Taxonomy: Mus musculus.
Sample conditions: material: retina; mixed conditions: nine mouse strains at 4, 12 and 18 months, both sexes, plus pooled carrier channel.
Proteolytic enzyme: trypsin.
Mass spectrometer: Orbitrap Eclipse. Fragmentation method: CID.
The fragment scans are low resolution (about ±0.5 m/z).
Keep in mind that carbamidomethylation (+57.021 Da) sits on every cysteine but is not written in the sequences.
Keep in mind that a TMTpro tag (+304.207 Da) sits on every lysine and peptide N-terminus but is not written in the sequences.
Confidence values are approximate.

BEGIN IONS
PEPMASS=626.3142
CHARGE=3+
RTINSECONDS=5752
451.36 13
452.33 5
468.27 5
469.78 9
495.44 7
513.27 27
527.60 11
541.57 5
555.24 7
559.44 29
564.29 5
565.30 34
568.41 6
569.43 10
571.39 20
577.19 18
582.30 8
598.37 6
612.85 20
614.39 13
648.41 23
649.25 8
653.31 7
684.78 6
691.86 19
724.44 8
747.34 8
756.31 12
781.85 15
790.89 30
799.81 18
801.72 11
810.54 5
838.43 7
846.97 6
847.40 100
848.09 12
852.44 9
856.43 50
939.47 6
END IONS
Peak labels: 495.44 is y(4); 582.30 is y(5); 653.31 is y(6); 724.44 is y(7); 852.44 is y(9); 939.47 is y(10); 468.27 is b(1); 569.43 is b(2); 810.54 is b(5); 577.19 is b(9) 2+; 612.85 is b(10) 2+; 691.86 is b(12) 2+; 756.31 is b(13) 2+; 799.81 is b(14) 2+; 856.43 is b(15) 2+; 564.29 is y(5)-H2O; 565.30 is y(5)-NH3; 568.41 is b(9)-H2O 2+; 747.34 is b(13)-H2O 2+; 790.89 is b(14)-H2O 2+; 847.40 is b(15)-H2O 2+; 648.41 is b(11) 2+ or b(3)-H2O
Matches: {"YTPSGQSGAAASESLF": "90%"}
Formula: C76[13C]7H126N18[15N]2O29
Calculated mass: 1875.9175 Da
Intensity explained: 66%
Taxon: Mus musculus
Peptide ends: one end was not made by the enzyme
Residues whose order the peaks leave open: P3-G5, G8-A9